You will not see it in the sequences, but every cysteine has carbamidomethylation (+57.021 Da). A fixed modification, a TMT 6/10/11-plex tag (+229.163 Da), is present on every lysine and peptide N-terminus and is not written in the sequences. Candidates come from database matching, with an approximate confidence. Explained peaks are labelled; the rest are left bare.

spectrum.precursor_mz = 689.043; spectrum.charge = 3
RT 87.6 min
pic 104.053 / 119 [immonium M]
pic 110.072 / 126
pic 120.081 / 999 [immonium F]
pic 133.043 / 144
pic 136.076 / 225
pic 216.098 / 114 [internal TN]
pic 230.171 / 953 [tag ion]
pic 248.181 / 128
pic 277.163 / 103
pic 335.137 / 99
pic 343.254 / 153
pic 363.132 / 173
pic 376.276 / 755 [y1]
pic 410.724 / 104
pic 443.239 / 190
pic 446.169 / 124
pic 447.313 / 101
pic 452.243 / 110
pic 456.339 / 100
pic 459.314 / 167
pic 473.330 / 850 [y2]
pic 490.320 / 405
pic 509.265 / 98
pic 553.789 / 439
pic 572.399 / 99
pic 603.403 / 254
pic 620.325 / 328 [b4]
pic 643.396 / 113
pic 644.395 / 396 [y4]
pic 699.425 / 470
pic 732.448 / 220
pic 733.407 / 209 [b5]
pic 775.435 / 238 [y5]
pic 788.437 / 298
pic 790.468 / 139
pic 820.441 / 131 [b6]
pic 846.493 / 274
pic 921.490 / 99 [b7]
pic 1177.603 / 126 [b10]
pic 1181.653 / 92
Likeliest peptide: AFGDLSTNAAIMGNPK
Chance of being right: 0.99
Modified residues: only the fixed ones
Formula: C85[13C]8H151N21[15N]2O27S
Theoretical neutral mass: 2064.1080 Da
Cleavages seen: 9 of 15
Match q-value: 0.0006
Taxon: Oreochromis niloticus
Order not fixed by the main ion series: A1-D4, N8-A10, G13-N14

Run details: In terms of species, the sample is from Oreochromis niloticus niloticus. Recorded for this sample: fraction: 5. Digested with trypsin. Acquisition: HCD on Q Exactive.